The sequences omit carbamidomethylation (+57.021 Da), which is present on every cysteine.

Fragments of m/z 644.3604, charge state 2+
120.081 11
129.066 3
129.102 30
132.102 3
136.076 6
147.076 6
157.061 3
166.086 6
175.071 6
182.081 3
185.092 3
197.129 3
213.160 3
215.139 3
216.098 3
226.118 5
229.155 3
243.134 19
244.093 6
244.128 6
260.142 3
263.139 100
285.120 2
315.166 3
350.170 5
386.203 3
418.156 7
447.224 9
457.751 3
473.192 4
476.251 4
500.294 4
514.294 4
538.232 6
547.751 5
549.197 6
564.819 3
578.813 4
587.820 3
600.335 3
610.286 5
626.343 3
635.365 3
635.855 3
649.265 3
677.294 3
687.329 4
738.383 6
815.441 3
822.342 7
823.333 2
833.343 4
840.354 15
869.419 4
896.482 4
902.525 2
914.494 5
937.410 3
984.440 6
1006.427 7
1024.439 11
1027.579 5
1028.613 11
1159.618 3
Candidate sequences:
1. KDAASVDKVLEL (confidence 0.99)
Mods: none
Error: -1.5 ppm
Cleavages seen: 8 of 11
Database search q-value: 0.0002
From protein: Heterogeneous nuclear ribonucleoprotein D-like (HNRNPDL, O14979)
Residues the ladder does not order: S5-D7, K8-V9
Assigned peaks:
- y1, 132.102
- b2-18, 226.118
- y2-18, 243.134
- b2, 244.128
- b3, 315.166
- b4, 386.203
- b9(2+), 457.751
- b10(2+), 514.294
- b11(2+), 578.813
- b7, 687.329
- b9-18, 896.482
- y8, 902.525
- b9, 914.494
- b10, 1027.579
- y11, 1159.618
Likely co-fragmented peptide: SSQDMKYPSPF/2 at m/z 643.79, with y1 166.086, b2 175.071, y2 263.139, y3 350.170, b4 418.156, y4 447.224, b5 549.197, y5 610.286, b6 677.294, y6 738.383, b7 840.354, y7 869.419, b8 937.410, b9 1024.439

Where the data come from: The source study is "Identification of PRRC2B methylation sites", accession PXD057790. Sampled organism(s): Homo sapiens. Enzyme used for proteolysis: chymotrypsin. Measured on Q Exactive (HCD).